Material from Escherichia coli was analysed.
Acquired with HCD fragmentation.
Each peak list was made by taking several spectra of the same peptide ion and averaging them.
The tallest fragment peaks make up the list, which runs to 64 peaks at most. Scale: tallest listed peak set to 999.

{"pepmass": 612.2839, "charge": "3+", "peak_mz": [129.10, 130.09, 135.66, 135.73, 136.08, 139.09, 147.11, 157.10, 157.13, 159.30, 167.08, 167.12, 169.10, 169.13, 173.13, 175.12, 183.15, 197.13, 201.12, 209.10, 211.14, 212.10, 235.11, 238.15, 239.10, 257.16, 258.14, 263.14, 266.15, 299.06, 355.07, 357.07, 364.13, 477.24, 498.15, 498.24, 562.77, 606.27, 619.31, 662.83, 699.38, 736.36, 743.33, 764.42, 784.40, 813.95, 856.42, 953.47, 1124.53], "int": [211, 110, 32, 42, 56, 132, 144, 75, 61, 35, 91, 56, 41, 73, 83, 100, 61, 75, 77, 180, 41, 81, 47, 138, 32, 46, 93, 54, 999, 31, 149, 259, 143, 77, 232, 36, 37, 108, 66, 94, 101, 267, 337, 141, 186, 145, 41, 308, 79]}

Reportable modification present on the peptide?
Yes. Mods: phosphorylation on S1.

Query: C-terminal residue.
K, that is, lysine.

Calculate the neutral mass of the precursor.
The expression (m/z − 1.00728) × 3 evaluates to 1833.830 Da.

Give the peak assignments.
147.11: y1; 606.27: y5; 743.33: y6; 856.42: y7; 953.47: y8; 477.24: y8++; 1124.53: y10; 562.77: y10++; 619.31: y11++; 662.83: y12++; 736.36: y13++; 364.13: b3; 129.10: y1-H2O; 130.09: y1-NH3; 257.16: y2-H2O; 258.14: y2-NH3; 167.08: b2-H3PO4; 266.15: b3-H3PO4; 784.40: b8-H3PO4; 169.13: internal PV-CO; 173.13: internal SL-CO; 183.15: internal PI-CO; 197.13: internal PV; 201.12: internal SL; 211.14: internal PI; 212.10: internal NP; 235.11: internal FS

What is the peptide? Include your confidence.
S(ph)PVFSLGNPIHDSEQK (99%)

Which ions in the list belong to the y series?
y1, y5, y6, y7, y8, y10, y11, y12 and y13.

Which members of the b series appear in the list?
b3.